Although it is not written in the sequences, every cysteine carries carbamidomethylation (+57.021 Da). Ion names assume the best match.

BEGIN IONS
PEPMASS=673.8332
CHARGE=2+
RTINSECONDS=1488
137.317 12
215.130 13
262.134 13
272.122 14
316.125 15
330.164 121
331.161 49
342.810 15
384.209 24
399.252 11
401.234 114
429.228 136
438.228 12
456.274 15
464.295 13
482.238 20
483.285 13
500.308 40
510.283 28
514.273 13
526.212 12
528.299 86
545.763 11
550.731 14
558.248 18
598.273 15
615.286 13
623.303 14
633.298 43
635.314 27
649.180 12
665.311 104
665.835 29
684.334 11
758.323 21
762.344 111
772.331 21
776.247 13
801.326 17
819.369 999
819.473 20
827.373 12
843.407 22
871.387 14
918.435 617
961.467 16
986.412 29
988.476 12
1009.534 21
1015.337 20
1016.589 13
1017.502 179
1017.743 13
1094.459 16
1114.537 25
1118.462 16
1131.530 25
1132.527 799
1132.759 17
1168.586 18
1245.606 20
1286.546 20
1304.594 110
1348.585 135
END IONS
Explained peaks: 262.134 (y2), 330.164 (b3), 401.234 (a4), 429.228 (b4), 510.283 (b5-H2O), 528.299 (b5), 558.248 (y10-NH3^2), 615.286 (y5-H2O), 623.303 (y11^2), 633.298 (y5), 665.311 (p-NH3^2), 762.344 (y6), 819.369 (y7), 843.407 (b8), 918.435 (y8), 1017.502 (y9), 1114.537 (y10-H2O), 1132.527 (y10), 1245.606 (y11)
Assignment: TIDVVGEEEIDK, firm, 99%
PTMs: none
Chemical formula: C57H95N13O24
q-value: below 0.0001
Source protein: Altered inheritance of mitochondria protein 41 (AIM41, A0A9W4UJP0)
Protein positions: 123-134
Organism: Periconia digitata
Neutral mass: 1345.652 Da

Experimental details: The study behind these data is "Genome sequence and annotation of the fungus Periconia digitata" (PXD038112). The specimen is from Periconia digitata. The sample: strain: Y3 (CNCM I-4278); material: mycelium. Proteins were cut into peptides with trypsin. Acquired on timsTOF Pro.